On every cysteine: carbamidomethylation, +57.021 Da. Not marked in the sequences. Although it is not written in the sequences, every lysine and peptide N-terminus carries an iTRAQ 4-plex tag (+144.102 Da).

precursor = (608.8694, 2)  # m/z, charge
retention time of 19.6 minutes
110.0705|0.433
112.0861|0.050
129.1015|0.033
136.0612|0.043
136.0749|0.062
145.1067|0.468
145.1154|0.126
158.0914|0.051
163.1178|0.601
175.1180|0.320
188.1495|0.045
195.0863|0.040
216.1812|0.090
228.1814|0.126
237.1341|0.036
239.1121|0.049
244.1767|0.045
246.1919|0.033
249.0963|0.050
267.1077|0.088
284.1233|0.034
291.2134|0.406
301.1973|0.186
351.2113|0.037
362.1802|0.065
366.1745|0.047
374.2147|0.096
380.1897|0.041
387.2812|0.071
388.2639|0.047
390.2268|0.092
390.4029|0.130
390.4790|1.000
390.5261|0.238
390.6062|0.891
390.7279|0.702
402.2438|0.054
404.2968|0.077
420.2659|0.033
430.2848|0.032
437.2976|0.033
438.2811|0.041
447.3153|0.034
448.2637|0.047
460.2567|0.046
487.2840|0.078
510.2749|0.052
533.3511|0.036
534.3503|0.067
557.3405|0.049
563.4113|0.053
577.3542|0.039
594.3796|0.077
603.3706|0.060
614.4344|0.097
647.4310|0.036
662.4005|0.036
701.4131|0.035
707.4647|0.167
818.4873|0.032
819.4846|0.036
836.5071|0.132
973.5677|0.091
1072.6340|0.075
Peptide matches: {"VHEIFKR": "99%"}
PTMs: only the fixed ones
Calculated monoisotopic mass: 1215.7332 Da
Error: -7.3 ppm
Intensity explained: 23%
Cleavages seen: 6 of 6
Protein: DNA-directed RNA polymerase II subunit RPB1 (POLR2A, P24928)
Protein positions: 221-227
Taxon: Homo sapiens
Neutral mass: 1215.724 Da
Order taken from the database: none
Assigned peaks:
110.0705,immonium H
112.0861,immonium R-NH3
158.0914,y1-NH3+
175.1180,y1+
216.1812,a1+
244.1767,b1+
362.1802,internal-HEI-H2O
380.1897,internal-HEI
430.2848,y2-NH3+
447.3153,y2+
487.2840,y6++
510.2749,b3+
533.3511,internal-IFK
577.3542,y3-NH3+
594.3796,y3+
662.4005,internal-EIFK
707.4647,y4+
818.4873,y5-H2O+
819.4846,y5-NH3+
836.5071,y5+
973.5677,y6+

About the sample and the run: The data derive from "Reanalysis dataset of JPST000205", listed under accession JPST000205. Species: Homo sapiens. Recorded for this sample: strain: HCT116; material: cells; health: colorectal cancer; itraq mix: metastatic clone (116, 117) vs non-metastatic parent clone (114, 115). For digestion, trypsin was used. Spectra from LTQ Orbitrap Velos.